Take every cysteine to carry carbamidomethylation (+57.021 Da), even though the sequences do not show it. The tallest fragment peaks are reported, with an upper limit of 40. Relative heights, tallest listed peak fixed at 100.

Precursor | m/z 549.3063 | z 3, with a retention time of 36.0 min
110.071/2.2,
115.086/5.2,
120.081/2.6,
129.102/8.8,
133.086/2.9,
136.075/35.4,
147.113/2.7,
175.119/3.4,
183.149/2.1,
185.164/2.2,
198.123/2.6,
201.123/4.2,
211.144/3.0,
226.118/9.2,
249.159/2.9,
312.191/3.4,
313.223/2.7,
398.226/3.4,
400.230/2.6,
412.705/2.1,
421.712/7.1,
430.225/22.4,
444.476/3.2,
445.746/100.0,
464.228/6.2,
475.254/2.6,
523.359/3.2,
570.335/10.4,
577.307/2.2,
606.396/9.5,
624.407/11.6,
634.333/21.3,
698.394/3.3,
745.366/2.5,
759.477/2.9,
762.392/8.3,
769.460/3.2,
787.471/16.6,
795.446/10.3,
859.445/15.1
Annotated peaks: y1+ 175.119; y4+ 464.228; y5+ 577.307; y6+ 634.333; y7+ 762.392; y8+ 859.445; y8++ 430.225; b3+ 313.223; b5+ 523.359; b6+ 624.407; b7+ 787.471; y4-CH4SO+ 400.230; y6-CH4SO+ 570.335; y7-CH4SO+ 698.394; y7-NH3+ 745.366; y8-CH4SO+ 795.446; y8-CH4SO++ 398.226; y8-NH3++ 421.712; b6-H2O+ 606.396; b7-H2O+ 769.460; a7+ 759.477; int(PI-CO) 183.149; int(PQ-CO) 198.123; int(PI) 211.144; int(PQ) 226.118; int(PIT) 312.191; int(PITY) 475.254; immonium Y 136.075
Putative peptide: KLAPITYPQGLAM(ox)AR (very strong)
Mods: oxidation on M13 | Chemical formula: C74H124N20O20S | Precursor mass error: -3.1 ppm | Explained intensity: 62% | Organism: Homo sapiens

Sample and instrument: The sample comes from Homo sapiens. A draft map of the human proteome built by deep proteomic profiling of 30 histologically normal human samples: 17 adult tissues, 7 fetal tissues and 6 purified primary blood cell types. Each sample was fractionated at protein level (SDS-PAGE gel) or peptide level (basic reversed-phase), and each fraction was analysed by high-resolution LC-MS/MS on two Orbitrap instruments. Sample details: clinical group: histologically normal; time: fetal; material: brain; extract: SDS-PAGE gel protein fractionation; method: gel fractionation, LTQ Orbitrap Velos; fraction: 24. Cleaved with trypsin. The technique used to fragment the peptides was HCD.